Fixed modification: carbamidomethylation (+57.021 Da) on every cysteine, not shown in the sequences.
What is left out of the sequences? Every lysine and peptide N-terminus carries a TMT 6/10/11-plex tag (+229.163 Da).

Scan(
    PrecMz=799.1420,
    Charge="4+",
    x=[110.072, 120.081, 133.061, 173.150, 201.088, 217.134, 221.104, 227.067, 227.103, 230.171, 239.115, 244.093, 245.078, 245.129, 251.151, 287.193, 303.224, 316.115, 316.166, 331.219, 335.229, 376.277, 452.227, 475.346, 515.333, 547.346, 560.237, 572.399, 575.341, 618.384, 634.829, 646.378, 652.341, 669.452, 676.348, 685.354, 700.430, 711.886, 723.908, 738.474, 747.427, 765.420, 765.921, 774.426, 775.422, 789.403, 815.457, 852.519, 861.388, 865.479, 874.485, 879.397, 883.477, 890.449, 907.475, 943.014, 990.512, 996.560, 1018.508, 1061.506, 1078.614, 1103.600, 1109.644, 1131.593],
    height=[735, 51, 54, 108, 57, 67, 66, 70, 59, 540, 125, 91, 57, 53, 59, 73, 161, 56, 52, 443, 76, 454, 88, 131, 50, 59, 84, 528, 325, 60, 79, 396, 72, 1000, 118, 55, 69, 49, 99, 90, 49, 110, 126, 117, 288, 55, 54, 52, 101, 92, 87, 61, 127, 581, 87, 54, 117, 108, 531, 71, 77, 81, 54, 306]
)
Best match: TPFAEDQLHTVPERS[+79.9663]PENS[+79.9663]PPVK
Confidence: 70%
Other possibilities: TPFAEDQLHT[+79.9663]VPERSPENS[+79.9663]PPVK (prob. 30%)
Taxon: Mus musculus
Labelled peaks for the leading candidate: 376.277 is y1; 475.346 is y2; 572.399 is y3; 669.452 is y4; 335.229 is y4²⁺; 331.219 is b1; 575.341 is b3; 646.378 is b4; 775.422 is b5; 890.449 is b6; 1018.508 is b7; 1131.593 is b8; 634.829 is b9²⁺; 685.354 is b10²⁺; 738.474 is y5-H3PO4; 852.519 is y6-H3PO4; 1078.614 is y8-H3PO4; 676.348 is b10-H2O²⁺; 303.224 is a1; 547.346 is a3; 618.384 is a4; 747.427 is a5; 990.512 is a7; 1103.600 is a8; 201.088 is int AE; 217.134 is int PF-CO; 221.104 is int HT-H2O; 227.067 is int ED-H2O; 227.103 is int PE; 239.115 is int HT; 244.093 is int DQ; 245.078 is int ED; 245.129 is int PF; 251.151 is int LH; 316.115 is int AED; 316.166 is int PFA; 560.237 is int PFAED; 110.072 is imm. H; 120.081 is imm. F; 230.171 is cleaved tag

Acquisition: Sample source (organism): Mus musculus. Sample conditions: strain: C57BL/6J; material: pancreatic islets.